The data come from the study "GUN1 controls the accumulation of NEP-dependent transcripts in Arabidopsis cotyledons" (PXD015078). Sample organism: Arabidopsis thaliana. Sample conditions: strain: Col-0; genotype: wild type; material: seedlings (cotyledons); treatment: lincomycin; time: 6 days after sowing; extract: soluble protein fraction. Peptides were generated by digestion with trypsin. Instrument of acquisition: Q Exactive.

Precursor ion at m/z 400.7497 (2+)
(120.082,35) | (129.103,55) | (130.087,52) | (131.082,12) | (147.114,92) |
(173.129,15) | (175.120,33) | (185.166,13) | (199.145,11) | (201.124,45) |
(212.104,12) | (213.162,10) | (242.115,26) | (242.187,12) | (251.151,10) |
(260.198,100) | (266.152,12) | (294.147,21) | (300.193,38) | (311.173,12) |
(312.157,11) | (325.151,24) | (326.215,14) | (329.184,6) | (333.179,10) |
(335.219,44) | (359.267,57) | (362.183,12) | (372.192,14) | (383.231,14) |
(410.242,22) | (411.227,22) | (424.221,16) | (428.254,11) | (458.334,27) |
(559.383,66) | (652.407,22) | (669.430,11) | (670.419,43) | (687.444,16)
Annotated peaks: y1 147.114 | y2 260.198 | y3 359.267 | y4 458.334 | y5 559.383 | y6 687.444 | b2 242.115 | y1-H2O 129.103 | y1-NH3 130.087 | y2-H2O 242.187 | y6-H2O 669.430 | y6-NH3 670.419 | y6-H2O++ 335.219 | b3-H2O 325.151 | b4-H2O 424.221 | int(TV-CO) 173.129 | int(VL-CO) 185.166 | int(VV) 199.145 | int(TV) 201.124 | int(VL) 213.162 | int(TVV) 300.193 | int(QTV-H2O) 311.173 | int(QTV) 329.184 | int(QTVV) 428.254
Candidate: [+42.0106]-AQTVVLK - 99%
Molecular formula: C36H65N9O11; Monoisotopic mass: 799.4804 Da; Precursor error: +5.6 ppm; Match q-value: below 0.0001